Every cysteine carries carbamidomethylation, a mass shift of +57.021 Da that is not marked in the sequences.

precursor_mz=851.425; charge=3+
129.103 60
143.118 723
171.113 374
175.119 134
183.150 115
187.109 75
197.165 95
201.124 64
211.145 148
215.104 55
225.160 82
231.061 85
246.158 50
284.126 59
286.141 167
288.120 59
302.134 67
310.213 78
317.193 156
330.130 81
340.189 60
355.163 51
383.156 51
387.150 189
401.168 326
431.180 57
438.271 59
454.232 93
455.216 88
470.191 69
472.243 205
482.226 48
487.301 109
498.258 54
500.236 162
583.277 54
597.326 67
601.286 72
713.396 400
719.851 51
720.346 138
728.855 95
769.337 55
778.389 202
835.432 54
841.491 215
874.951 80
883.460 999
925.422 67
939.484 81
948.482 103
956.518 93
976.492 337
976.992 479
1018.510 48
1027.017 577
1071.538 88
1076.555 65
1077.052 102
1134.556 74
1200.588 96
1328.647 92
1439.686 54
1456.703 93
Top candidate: GIDDVTGEPLVQQEDDKPEAVAAR
Confidence: secure, 99%
Chemical formula: C107H174N30O42
Bonds covered: 18 of 23
From protein: Adenylate kinase 4, mitochondrial (AK4, P27144)
Location: 147-170
Protein's organism: Homo sapiens
Measured neutral mass: 2551.253 Da
Residues the ladder does not order: G1-I2, G7-E8, P9-L10, P18-E19, A20-V21
Ion assignments: a2 143.12 | b2 171.11 | y1 175.12 | int PL-CO 183.15 | int DV-CO 187.11 | int VT 201.12 | int PL 211.15 | int DV 215.10 | int DD 231.06 | y2 246.16 | int GEP 284.13 | b3 286.14 | int TGE 288.12 | int PLV 310.21 | y3 317.19 | int DDV 330.13 | int EPL 340.19 | b4-H2O 383.16 | b4 401.17 | int DDVT 431.18 | int PLVQ 438.27 | a5 472.24 | b5-H2O 482.23 | y5 487.30 | b5 500.24 | b6-H2O 583.28 | b6 601.29 | y7 713.40 | y13-H2O 2+ 719.85 | y13-NH3 2+ 720.35 | y13 2+ 728.86 | b8-H2O 769.34 | y14 2+ 778.39 | y8 841.49 | y16-NH3 2+ 874.95 | y16 2+ 883.46 | y9-NH3 939.48 | y9 956.52 | y18 2+ 976.49 | y18 2+ iso1 976.99 | y19-NH3 2+ 1018.51 | y19 2+ 1027.02 | y10 1071.54 | y20 2+ 1076.56 | y20 2+ iso1 1077.05 | y11 1200.59 | y12 1328.65 | y13-NH3 1439.69 | y13 1456.70

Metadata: Species sampled: Homo sapiens. Note that fragmentation was by HCD.